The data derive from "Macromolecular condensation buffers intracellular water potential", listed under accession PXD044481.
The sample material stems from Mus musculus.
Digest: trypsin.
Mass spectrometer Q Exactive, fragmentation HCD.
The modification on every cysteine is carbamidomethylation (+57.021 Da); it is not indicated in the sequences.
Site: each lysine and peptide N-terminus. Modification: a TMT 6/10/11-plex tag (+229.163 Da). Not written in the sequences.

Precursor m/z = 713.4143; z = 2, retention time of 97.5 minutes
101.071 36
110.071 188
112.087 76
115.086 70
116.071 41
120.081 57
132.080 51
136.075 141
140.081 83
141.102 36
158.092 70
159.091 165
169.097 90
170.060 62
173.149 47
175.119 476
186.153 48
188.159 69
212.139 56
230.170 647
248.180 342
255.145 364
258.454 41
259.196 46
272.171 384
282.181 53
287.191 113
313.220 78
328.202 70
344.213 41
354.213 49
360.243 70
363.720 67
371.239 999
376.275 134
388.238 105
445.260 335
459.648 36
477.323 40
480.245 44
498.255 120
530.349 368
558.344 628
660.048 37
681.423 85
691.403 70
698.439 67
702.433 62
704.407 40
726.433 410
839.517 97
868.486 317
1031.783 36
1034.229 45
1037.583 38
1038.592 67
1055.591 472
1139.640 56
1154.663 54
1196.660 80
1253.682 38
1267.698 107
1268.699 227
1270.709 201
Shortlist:
  GTGLPAITDVPR: 99%
Modified residues: only the fixed ones
Chemical formula: C60[13C]4H109N16[15N]O19
Theoretical neutral mass: 1424.8190 Da
Precursor mass error: -3.5 ppm
Matched intensity: 69%
Backbone bonds with an ion: 9 of 11
Protein: Runt-related transcription factor 2 (Runx2, Q08775)
Protein positions: 412-423
Species: Mus musculus
Order taken from the database: P5-A6, T8-D9
Peak annotations:
112.087 R-17 immonium
141.102 int(PA-28)
158.092 y1-17
169.097 int(PA)
175.119 y1
230.170 tag ion
255.145 y2-17
259.196 a1
272.171 y2
282.181 int(LPA)
287.191 b1
354.213 y3-17
360.243 a2
371.239 y3
388.238 b2
445.260 b3
498.255 int(PAITD)
530.349 a4
558.344 b4
698.439 a6
704.407 precursor-18(2+)
726.433 b6
839.517 b7
868.486 y8
1037.583 b9-18
1038.592 y10
1055.591 b9
1139.640 y11
1154.663 b10